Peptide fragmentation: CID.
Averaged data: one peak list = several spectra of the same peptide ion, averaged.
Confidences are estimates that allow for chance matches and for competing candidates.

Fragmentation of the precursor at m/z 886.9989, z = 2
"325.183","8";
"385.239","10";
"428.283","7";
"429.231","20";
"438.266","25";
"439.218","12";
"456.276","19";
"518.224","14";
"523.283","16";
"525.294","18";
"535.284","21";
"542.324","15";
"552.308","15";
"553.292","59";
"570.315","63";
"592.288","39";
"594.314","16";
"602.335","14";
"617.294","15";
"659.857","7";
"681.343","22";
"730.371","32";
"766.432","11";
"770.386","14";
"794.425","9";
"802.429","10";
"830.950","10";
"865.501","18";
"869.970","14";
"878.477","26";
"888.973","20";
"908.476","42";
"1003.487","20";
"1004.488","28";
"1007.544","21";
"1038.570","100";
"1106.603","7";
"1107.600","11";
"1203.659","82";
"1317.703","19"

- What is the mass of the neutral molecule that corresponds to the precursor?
  A neutral mass of 1771.983 Da follows from (m/z − 1.00728) × 2.

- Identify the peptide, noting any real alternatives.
  IGLTANPVVNLSAAFGTK [very high]

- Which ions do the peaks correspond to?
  {"y5": 523.283, "y6": 594.314, "y7": 681.343, "y8": 794.425, "y9": 908.476, "y10": 1007.544, "y11": 1106.603, "y12": 1203.659, "y12++": 602.335, "y13": 1317.703, "b4": 385.239, "b5": 456.276, "b6": 570.315, "b8": 766.432, "b9": 865.501, "b5-H2O": 438.266, "b6-H2O": 552.308, "b6-NH3": 553.292, "a5": 428.283, "a6": 542.324, "p-NH3++": 878.477}

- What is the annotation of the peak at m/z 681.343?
  The ion at m/z 681.343 is y7, corresponding to the last 7 residues (SAAFGTK), charge 1+.

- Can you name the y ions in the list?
  y5, y6, y7, y8, y9, y10, y11, y12 and y13.

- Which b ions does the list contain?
  b4, b5, b6, b8 and b9.